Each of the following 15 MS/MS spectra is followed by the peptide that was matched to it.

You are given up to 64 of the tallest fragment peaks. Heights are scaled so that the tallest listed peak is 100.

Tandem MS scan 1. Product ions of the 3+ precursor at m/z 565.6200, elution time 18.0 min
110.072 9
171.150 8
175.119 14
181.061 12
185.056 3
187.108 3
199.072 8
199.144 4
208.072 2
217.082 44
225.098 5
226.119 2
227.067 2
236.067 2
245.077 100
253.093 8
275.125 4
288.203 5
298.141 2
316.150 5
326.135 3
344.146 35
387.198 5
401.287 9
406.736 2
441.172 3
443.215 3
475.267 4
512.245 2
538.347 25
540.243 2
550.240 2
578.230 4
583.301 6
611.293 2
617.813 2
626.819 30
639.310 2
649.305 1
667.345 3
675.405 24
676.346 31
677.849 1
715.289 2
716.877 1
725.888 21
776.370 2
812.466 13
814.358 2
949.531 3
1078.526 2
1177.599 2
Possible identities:
1) DEVVSSEHHHHILR (confident)
Precursor mass error: +5.7 ppm
Explained intensity: 79%
Cleavages seen: 11 of 13
Precursor neutral mass: 1693.838 Da
Peak identities: b2 (245.077); a2 (217.082); b3 (344.146); y10++ (626.819); y4 (538.347); y5 (675.405); y12++ (725.888); y1 (175.119); y6 (812.466); y3 (401.287); immonium H (110.072); internal VV-CO (171.150); y9++ (583.301); y2 (288.203); a3 (316.150); y7++ (475.267); internal HH (275.125); internal VV (199.144); b4 (443.215); y11-H2O++ (667.345); y7 (949.531); internal VS (187.108); b3-H2O (326.135); internal SSEH (441.172); y10-H2O++ (617.813); y6++ (406.736); b2-H2O (227.067); y12-H2O++ (716.877)

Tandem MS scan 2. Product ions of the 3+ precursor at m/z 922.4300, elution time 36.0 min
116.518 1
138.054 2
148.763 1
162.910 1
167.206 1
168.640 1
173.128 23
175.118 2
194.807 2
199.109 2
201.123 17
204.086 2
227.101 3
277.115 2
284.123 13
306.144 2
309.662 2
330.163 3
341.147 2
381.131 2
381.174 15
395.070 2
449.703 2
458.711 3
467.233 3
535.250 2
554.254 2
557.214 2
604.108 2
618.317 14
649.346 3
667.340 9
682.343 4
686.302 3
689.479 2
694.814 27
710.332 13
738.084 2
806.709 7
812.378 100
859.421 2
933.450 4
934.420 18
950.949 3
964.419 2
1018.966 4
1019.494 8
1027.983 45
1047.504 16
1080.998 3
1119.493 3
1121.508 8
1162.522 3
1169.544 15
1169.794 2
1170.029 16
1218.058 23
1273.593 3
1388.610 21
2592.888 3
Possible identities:
1) SLEPPGEPGPSTNIPENDTVDGREEK selected as M+1 (fairly confident)
Explained intensity: 73%
Cleavages seen: 9 of 25
Precursor neutral mass: 2764.268 Da (M+1 peak)
Peak identities: y23+++ (812.378); y19++ (1027.983); y12++ (694.814); y23++ (1218.058); a2 (173.128); y12 (1388.610); b2 (201.123); internal EPPG (381.174); y22++ (1169.544); y5 (618.317); internal PGE (284.123); b7 (710.332); y19-H2O++ (1018.966); y8 (933.450); y8-NH3++ (458.711); y12-NH3++ (686.302); y10 (1162.522); y17++ (950.949); b3 (330.163); internal EP (227.101); y24-H2O++ (1273.593); y8++ (467.233); internal PGPSTN (554.254); internal PPGEPG (535.250); internal PENDT (557.214); y5++ (309.662)

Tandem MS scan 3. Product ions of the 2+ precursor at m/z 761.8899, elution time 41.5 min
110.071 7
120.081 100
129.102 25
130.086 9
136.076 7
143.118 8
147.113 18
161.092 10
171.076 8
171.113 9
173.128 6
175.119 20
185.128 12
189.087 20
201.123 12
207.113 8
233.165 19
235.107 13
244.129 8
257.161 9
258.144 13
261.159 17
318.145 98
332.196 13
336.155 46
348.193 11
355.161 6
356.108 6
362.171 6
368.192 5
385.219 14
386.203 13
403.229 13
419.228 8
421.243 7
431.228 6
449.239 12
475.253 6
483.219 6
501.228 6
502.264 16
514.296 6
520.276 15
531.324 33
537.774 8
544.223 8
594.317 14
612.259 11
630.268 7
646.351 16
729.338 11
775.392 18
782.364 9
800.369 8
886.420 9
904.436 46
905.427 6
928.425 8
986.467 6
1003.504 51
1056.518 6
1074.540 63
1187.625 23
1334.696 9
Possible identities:
1) TSFLAVEEDKQQK (confident)
Precursor mass error: -1.5 ppm
Explained intensity: 83%
Cleavages seen: 10 of 12
Precursor neutral mass: 1521.765 Da
Peak identities: immonium F (120.081); b3-H2O (318.145); y9 (1074.540); y8 (1003.504); y7 (904.436); b3 (336.155); y4 (531.324); y1-H2O (129.102); y10 (1187.625); b2 (189.087); internal FL-CO (233.165); y6 (775.392); y1 (147.113); internal FL (261.159); y5 (646.351); b5 (520.276); y3-H2O (385.219); y10++ (594.317); y3-NH3 (386.203); internal FLA (332.196); y3 (403.229); internal SF (235.107); y2-NH3 (258.144); internal LA (185.128); b4 (449.239); internal SFL (348.193); a2 (161.092); y11 (1334.696); y1-NH3 (130.086); y7-H2O (886.420); y2-H2O (257.161); internal AV (171.113); y9++ (537.774); internal AV-CO (143.118); b2-H2O (171.076); internal SF-CO (207.113); internal SFLA (419.228); internal DK (244.129); a4 (421.243); b4-H2O (431.228); y4-NH3 (514.296); internal EDKQ (501.228)

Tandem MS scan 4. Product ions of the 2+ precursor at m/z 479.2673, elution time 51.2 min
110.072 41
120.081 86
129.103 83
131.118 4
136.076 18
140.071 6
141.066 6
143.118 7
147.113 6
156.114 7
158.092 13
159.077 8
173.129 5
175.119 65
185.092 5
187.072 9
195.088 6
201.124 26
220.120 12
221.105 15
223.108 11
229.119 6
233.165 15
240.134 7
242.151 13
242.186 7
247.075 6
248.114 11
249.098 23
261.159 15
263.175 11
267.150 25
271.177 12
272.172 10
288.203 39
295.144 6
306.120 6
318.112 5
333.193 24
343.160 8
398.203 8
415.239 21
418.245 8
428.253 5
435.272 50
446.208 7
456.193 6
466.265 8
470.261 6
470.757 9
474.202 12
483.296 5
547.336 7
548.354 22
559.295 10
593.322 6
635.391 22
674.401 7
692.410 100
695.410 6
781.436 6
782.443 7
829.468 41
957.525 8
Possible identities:
1) QHGSLFLR (confident)
Precursor mass error: +0.9 ppm
Explained intensity: 61%
Cleavages seen: 7 of 7
Precursor neutral mass: 956.520 Da
Peak identities: y6 (692.410); immonium F (120.081); y1 (175.119); y3 (435.272); y7 (829.468); immonium H (110.072); y2 (288.203); internal SL (201.124); b2-NH3 (249.098); y4 (548.354); y5 (635.391); y7++ (415.239); internal LF (261.159); internal LF-CO (233.165); y1-NH3 (158.092); y2-NH3 (271.177); b2-H2O (248.114); p-NH3++ (470.757); p (957.525); y3-NH3 (418.245); y6-H2O (674.401); internal HG (195.088); p-H2O++ (470.261); b3-NH3 (306.120); internal SL-CO (173.129)

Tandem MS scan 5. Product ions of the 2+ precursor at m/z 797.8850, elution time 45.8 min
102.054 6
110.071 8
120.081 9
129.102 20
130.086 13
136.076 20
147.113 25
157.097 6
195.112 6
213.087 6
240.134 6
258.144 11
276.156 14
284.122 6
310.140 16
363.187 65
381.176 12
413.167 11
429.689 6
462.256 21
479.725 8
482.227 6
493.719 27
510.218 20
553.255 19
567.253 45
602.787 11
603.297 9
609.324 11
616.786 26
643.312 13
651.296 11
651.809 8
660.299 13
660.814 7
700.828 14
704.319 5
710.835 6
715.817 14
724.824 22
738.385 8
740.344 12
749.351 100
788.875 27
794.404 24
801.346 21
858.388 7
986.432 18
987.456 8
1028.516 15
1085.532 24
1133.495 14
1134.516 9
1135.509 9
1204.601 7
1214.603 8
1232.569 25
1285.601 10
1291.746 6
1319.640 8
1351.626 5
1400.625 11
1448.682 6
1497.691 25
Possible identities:
1) PPDAEGPHGQFVSEK (fairly confident)
Precursor mass error: +8.2 ppm
Explained intensity: 79%
Cleavages seen: 13 of 14
Precursor neutral mass: 1593.755 Da
Peak identities: y14++ (749.351); y3 (363.187); b11++ (567.253); p-H2O++ (788.875); b10++ (493.719); b12++ (616.786); y1 (147.113); y14 (1497.691); b12 (1232.569); y7 (794.404); y10 (1085.532); b14++ (724.824); b8 (801.346); y4 (462.256); y1-H2O (129.102); b5 (510.218); b10 (986.432); b3 (310.140); y9 (1028.516); y13++ (700.828); b11 (1133.495); y2 (276.156); b14-H2O++ (715.817); y12++ (643.312); b13++ (660.299); y1-NH3 (130.086); b4 (381.176); y14-H2O++ (740.344); b13-H2O++ (651.296); y5 (609.324); y2-H2O (258.144); internal PDAE (413.167); immonium F (120.081); immonium H (110.071); a5 (482.227); internal PDA (284.122); internal PD (213.087); b9++ (429.689); immonium E (102.054); b2 (195.112)

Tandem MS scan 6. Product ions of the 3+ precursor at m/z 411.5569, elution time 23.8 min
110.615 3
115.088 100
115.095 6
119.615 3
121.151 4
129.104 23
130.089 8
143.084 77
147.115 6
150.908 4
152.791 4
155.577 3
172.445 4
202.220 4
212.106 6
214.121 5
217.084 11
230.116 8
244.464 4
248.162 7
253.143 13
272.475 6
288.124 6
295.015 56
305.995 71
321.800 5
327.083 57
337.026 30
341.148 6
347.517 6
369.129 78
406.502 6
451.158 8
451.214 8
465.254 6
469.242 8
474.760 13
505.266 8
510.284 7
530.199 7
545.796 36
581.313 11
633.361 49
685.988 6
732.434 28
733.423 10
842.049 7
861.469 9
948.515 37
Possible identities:
1) AAAASEVKEQTK (confident)
Precursor mass error: +6.5 ppm
Explained intensity: 51%
Cleavages seen: 10 of 11
Precursor neutral mass: 1231.649 Da
Peak identities: a2 (115.088); b2 (143.084); y5 (633.361); y8 (948.515); y10++ (545.796); y6 (732.434); y1-H2O (129.104); y8++ (474.760); y11++ (581.313); internal SE (217.084); y7 (861.469); y4 (505.266); internal QT (230.116); y1-NH3 (130.089); y2 (248.162); y9++ (510.284); y1 (147.115); internal QT-H2O (212.106); internal ASE (288.124); b3 (214.121)

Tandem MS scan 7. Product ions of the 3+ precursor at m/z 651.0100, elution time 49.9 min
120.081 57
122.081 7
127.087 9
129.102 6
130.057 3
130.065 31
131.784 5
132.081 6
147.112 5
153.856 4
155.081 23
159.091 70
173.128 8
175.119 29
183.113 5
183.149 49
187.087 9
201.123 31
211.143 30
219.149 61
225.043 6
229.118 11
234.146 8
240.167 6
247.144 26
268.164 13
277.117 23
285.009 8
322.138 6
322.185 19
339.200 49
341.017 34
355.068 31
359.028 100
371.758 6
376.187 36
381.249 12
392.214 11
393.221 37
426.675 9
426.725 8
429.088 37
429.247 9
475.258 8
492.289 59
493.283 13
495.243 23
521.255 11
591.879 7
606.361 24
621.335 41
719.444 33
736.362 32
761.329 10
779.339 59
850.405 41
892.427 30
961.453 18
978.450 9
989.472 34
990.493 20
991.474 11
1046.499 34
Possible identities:
1) PLQPGLLWGPLEEESASK (confident)
Precursor mass error: -0.9 ppm
Explained intensity: 35%
Cleavages seen: 12 of 17
Precursor neutral mass: 1950.008 Da
Peak identities: immonium W (159.091); y7 (779.339); b3 (339.200); a2 (183.149); y9 (989.472); y10 (1046.499); b7 (719.444); b2 (211.143); y8 (892.427); b6 (606.361); y9++ (495.243); internal PGL (268.164); internal PGLL (381.249); y5 (521.255); y4 (392.214); y7-H2O (761.329); y2 (234.146); y1-H2O (129.102); y1 (147.112)

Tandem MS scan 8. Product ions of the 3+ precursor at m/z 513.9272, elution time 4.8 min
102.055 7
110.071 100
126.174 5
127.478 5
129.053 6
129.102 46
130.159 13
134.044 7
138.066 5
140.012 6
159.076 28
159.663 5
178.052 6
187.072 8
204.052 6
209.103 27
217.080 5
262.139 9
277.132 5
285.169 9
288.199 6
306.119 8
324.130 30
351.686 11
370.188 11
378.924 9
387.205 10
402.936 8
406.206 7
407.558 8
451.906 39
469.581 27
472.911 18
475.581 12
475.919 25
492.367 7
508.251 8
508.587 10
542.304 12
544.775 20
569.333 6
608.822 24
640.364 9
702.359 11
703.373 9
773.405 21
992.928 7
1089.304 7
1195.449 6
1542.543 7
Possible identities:
1) DAHKSEVAHRFKD (confident)
Precursor mass error: +0.5 ppm
Explained intensity: 57%
Cleavages seen: 8 of 12
Precursor neutral mass: 1538.760 Da
Peak identities: immonium H (110.071); y11+++ (451.906); b3 (324.130); a2 (159.076); internal AH (209.103); y10++ (608.822); y6 (773.405); y9++ (544.775); y12+++ (475.581); y5 (702.359); y5++ (351.686); p-NH3+++ 13C (508.587); y6++ (387.205); y2 (262.139); b2 (187.072); b3-H2O (306.119); p-NH3+++ (508.251); immonium E (102.055); y1 (134.044); internal HRFK (569.333); internal SE (217.080)

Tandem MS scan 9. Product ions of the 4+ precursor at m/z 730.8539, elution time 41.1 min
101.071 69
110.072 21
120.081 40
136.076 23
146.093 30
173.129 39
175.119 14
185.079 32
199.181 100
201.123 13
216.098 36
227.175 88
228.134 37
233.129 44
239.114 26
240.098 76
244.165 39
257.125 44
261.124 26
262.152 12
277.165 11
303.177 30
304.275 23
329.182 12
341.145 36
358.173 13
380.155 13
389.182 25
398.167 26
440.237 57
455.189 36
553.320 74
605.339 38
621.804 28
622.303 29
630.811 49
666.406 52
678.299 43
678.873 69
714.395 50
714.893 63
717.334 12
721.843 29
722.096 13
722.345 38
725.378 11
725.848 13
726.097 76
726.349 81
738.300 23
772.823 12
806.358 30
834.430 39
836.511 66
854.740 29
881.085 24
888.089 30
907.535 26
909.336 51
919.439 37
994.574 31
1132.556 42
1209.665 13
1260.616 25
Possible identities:
1) [+43.0058]-GEKPYQC[+57.0215]NQC[+57.0215]GKAFSQSAGLILHQR (confident)
Precursor mass error: -0.1 ppm
Explained intensity: 40%
Cleavages seen: 12 of 24
Precursor neutral mass: 2919.386 Da
Peak identities: p-H2O++++ (726.349); y4 (553.320); y12++ (678.873); immonium Q (101.071); y7 (836.511); y13++ 13C (714.893); y3 (440.237); y5 (666.406); y13++ (714.395); immonium F (120.081); y11++ (605.339); internal SAG (216.098); b3-NH3 (341.145); y9 (994.574); y2 (303.177); y8 (907.535); internal PYQ (389.182); immonium Y (136.076); immonium H (110.072); y1 (175.119); y11 (1209.665); b3 (358.173); y4++ (277.165)
Probably mixed in: TVQGGVLQGWEMR/2 at m/z 730.87, with b2 (201.123); b3 (329.182); y5 (678.299); y6 (806.358); y7 (919.439); y10 (1132.556); y11 (1260.616)

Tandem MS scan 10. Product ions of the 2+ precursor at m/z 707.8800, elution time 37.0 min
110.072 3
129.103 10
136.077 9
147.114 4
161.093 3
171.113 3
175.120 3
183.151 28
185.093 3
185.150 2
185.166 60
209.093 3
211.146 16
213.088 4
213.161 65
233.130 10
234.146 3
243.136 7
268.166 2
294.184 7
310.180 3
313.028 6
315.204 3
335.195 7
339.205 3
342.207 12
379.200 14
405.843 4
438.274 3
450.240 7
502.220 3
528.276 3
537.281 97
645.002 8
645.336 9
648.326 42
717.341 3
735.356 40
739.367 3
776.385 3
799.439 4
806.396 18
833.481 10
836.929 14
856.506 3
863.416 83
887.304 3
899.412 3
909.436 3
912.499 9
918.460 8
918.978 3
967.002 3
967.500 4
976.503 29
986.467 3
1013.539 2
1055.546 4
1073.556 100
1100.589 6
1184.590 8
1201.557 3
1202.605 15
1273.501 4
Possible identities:
1) VLEPLGASPSETSK (confident)
Precursor mass error: +7.3 ppm
Explained intensity: 78%
Cleavages seen: 10 of 13
Precursor neutral mass: 1413.745 Da
Peak identities: y11 (1073.556); y11++ (537.281); y9 (863.416); b2 (213.161); a2 (185.166); y6 (648.326); y7 (735.356); y10 (976.503); internal PL-CO (183.151); y8 (806.396); internal PL (211.146); y12 (1202.605); b3 (342.207); y1-H2O (129.103); y12-H2O (1184.590); y3 (335.195); internal LE (243.136); y1 (147.114); y11-H2O (1055.546); internal PLGA (339.205); internal PSETS (502.220); internal SP (185.093); y2 (234.146); y7-H2O (717.341); y11-H2O++ (528.276); internal LG (171.113); internal PLG (268.166)

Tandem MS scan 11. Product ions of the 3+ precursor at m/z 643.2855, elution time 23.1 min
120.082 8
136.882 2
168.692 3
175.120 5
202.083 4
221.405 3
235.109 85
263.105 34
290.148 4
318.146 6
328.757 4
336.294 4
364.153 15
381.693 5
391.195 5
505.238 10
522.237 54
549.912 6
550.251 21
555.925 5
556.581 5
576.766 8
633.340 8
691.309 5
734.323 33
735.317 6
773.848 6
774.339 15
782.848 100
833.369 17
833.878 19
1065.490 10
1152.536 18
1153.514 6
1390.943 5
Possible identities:
1) N[+0.9840]FTPSNNSSSEEKNTDR (confident)
Precursor mass error: +8.0 ppm
Explained intensity: 85%
Cleavages seen: 11 of 16
Precursor neutral mass: 1926.835 Da
Peak identities: y14++ (782.848); a2 (235.109); y14+++ (522.237); b2 (263.105); y13++ (734.323); y15++ 13C (833.878); y10 (1152.536); y15++ (833.369); y14-NH3++ (774.339); b3 (364.153); y4 (505.238); y9 (1065.490); y10++ (576.766); y5 (633.340); immonium F (120.082); y14-H2O++ (773.848); y3 (391.195); y6++ (381.693); y1 (175.120); y2 (290.148); internal SN (202.083)

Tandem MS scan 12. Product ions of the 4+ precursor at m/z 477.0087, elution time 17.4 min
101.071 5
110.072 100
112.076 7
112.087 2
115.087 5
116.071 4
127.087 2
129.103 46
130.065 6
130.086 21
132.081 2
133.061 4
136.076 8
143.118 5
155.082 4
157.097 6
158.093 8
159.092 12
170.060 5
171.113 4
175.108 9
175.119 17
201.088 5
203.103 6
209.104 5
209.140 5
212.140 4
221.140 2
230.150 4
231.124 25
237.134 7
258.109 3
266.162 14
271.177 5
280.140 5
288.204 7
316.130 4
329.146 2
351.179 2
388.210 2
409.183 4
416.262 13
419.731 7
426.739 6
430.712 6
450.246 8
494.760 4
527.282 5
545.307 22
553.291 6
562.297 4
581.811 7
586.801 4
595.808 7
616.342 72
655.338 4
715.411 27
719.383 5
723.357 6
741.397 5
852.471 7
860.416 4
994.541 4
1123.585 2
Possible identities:
1) TTKHKWEAAHVAEQLR (confident)
Precursor mass error: +2.1 ppm
Explained intensity: 71%
Cleavages seen: 12 of 15
Precursor neutral mass: 1904.006 Da
Peak identities: immonium H (110.072); y5 (616.342); y6 (715.411); y4 (545.307); y1 (175.119); internal KH (266.162); y3 (416.262); immonium W (159.092); a2 (175.108); b4-H2O (450.246); y1-NH3 (158.093); internal HV (237.134); y7 (852.471); y2 (288.204); b10++ (595.808); b3-H2O++ (157.097); b2 (203.103); y10-H2O++ (553.291); y7++ (426.739); internal VA-CO (143.118); immonium Q (101.071); internal AH (209.104); internal HV-CO (209.140); y12++ (719.383); b9++ (527.282); internal AAH (280.140); y2-NH3 (271.177); internal EA (201.088); y10++ (562.297); y11++ (655.338); internal VA (171.113); b10-H2O++ (586.801); y9 (994.541); internal WE (316.130); internal EAAH (409.183); internal TK-H2O (212.140); internal TK (230.150); internal EQ (258.109); immonium R-NH3 (112.087); internal AEQ (329.146); y10 (1123.585)

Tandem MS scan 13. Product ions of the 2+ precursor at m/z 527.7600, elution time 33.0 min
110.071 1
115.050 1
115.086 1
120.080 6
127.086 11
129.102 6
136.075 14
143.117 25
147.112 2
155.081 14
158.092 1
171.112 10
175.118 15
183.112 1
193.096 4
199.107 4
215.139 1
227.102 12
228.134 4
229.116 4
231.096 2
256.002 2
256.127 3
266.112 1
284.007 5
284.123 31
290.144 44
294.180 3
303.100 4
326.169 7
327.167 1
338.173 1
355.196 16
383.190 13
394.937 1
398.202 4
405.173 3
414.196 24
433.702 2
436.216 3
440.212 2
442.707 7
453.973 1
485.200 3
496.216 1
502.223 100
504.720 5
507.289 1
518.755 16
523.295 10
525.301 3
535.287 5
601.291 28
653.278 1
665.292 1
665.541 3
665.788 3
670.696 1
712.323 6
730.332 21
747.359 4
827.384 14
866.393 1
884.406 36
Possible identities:
1) GIGPEVPDDR (confident)
Precursor mass error: -3.4 ppm
Explained intensity: 81%
Cleavages seen: 8 of 9
Precursor neutral mass: 1053.505 Da
Peak identities: y4 (502.223); y2 (290.144); y8 (884.406); internal GPE (284.123); y5 (601.291); a2 (143.117); y7++ (414.196); y6 (730.332); p-H2O++ (518.755); y1 (175.118); y7 (827.384); internal GP (155.081); internal GPEV (383.190); internal PE (227.102); internal GP-CO (127.086); b2 (171.112); internal PEV (326.169); y8++ (442.707); y6-H2O (712.323); b6-H2O (535.287); internal PE-CO (199.107); b3 (228.134); internal EV (229.116); b8-H2O (747.359); y4-NH3 (485.200); b5-H2O (436.216); y3 (405.173); y8-H2O++ (433.702); y1-NH3 (158.092); internal PEVPDD (653.278); y8-H2O (866.393); internal GPE-H2O (266.112)

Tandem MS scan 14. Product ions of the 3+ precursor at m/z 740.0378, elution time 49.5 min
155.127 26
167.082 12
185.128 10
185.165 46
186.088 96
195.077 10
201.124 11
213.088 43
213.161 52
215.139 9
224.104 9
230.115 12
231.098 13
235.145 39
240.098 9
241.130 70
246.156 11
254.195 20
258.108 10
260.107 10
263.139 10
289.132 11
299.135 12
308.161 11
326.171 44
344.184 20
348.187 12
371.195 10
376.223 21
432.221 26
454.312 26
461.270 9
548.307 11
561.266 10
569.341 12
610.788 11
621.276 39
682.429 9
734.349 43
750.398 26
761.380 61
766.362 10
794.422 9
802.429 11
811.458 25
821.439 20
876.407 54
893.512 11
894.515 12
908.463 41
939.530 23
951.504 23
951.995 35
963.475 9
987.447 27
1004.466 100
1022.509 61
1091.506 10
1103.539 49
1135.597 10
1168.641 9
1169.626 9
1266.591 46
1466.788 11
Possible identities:
1) [+43.0058]-GLQNQRVLYVQDSLEGEAR (fairly confident)
Precursor mass error: -10.0 ppm
Explained intensity: 32%
Cleavages seen: 9 of 18
Precursor neutral mass: 2217.092 Da
Peak identities: y9 (1004.466); y7 (761.380); b18++ (1022.509); y8 (876.407); y10 (1103.539); y11 (1266.591); y9-NH3 (987.447); y4 (432.221); internal VLY (376.223); b7-H2O (821.439); y2 (246.156); y5 (561.266); internal GEA (258.108); internal GEA-H2O (240.098)

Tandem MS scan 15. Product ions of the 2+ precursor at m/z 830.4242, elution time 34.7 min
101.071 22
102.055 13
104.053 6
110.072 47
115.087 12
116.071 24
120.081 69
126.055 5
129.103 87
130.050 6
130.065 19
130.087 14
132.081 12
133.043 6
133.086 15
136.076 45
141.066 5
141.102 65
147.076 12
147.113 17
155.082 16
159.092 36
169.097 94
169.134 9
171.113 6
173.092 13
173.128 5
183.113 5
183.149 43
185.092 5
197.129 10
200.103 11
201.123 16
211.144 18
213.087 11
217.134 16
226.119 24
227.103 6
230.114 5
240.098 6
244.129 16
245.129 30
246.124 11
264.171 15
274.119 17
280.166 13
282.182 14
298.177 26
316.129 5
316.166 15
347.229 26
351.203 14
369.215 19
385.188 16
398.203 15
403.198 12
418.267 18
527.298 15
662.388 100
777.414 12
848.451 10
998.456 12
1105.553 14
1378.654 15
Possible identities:
1) APISWEQADPFASLK (confident)
Precursor mass error: +2.1 ppm
Explained intensity: 72%
Cleavages seen: 10 of 14
Precursor neutral mass: 1658.834 Da
Peak identities: y6 (662.388); b2 (169.097); y1-H2O (129.103); immonium F (120.081); a2 (141.102); internal PI-CO (183.149); immonium W (159.092); internal PF (245.129); internal PIS (298.177); y3 (347.229); immonium Q (101.071); b4 (369.215); internal PI (211.144); y4 (418.267); y1 (147.113); internal SW (274.119); internal PF-CO (217.134); internal IS (201.123); y12 (1378.654); b3-H2O (264.171); internal PFA (316.166); b4-H2O (351.203); y10 (1105.553); y1-NH3 (130.087); b3 (282.182); internal PIS-H2O (280.166); immonium E (102.055); y7 (777.414); b9 (998.456); internal PFAS (403.198); internal DP (213.087); internal SW-CO (246.124); internal QA (200.103); y8 (848.451); internal IS-CO (173.128); internal IS-H2O (183.113); internal WE (316.129); internal DP-CO (185.092)

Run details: Material from Homo sapiens was analysed. Fragment ions were generated by HCD.